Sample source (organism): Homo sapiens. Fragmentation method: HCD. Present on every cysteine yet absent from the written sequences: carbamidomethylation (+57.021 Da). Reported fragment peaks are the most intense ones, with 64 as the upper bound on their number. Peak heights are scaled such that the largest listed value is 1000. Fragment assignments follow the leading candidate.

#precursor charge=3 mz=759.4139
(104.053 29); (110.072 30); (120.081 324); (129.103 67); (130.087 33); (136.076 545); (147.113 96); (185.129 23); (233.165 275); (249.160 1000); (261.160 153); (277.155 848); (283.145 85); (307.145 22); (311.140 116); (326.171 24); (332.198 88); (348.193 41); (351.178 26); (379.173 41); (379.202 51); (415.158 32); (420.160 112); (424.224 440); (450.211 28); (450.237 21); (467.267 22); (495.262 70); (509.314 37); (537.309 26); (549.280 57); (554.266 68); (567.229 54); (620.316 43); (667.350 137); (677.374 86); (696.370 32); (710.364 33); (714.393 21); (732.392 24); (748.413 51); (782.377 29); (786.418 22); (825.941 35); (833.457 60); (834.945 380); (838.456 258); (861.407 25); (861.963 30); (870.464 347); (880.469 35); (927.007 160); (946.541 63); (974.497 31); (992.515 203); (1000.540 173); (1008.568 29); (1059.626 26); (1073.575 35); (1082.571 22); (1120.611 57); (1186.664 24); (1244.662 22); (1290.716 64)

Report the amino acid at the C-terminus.
Lysine [K].

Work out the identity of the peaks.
[(147.113, "y1+ +K"), (554.266, "y4+ +EFM"), (667.350, "y5+ +I"), (782.377, "y6+ +D"), (992.515, "y8+ +PL"), (1120.611, "y9+ +K"), (1290.716, "y11+ +GL"), (714.393, "y12++ +H"), (786.418, "y14++ +SG"), (834.945, "y15++ +P"), (870.464, "y16++ +A"), (927.007, "y17++ +I"), (1000.540, "y18++ +F"), (277.155, "b2+ +LY"), (424.224, "b3+ +F"), (537.309, "b4+ +I"), (129.103, "y1-H2O+"), (130.087, "y1-NH3+"), (974.497, "y8-H2O+"), (825.941, "y15-H2O++"), (249.160, "a2+"), (509.314, "a4+"), (185.129, "internal IA"), (233.165, "internal FI-CO"), (261.160, "internal FI"), (283.145, "internal YF-CO"), (311.140, "internal YF"), (326.171, "internal PLD"), (332.198, "internal FIA"), (379.173, "internal PSGH"), (495.262, "internal YFIA"), (549.280, "internal PSGHGL"), (104.053, "immonium M"), (110.072, "immonium H"), (120.081, "immonium F"), (136.076, "immonium Y")]

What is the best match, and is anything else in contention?
  LYFIAPSGHGLKPLDIEFMK	firm

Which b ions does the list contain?
b2, b3 and b4.

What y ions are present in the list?
y1, y4, y5, y6, y8, y9, y11, y12, y14, y15, y16, y17 and y18.

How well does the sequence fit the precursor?
The calculated value is m/z 759.4098, and the resulting error is +5.4 ppm.

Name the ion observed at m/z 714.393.
m/z 714.393 represents y12++, namely the last 12 residues (HGLKPLDIEFMK), charge 2+.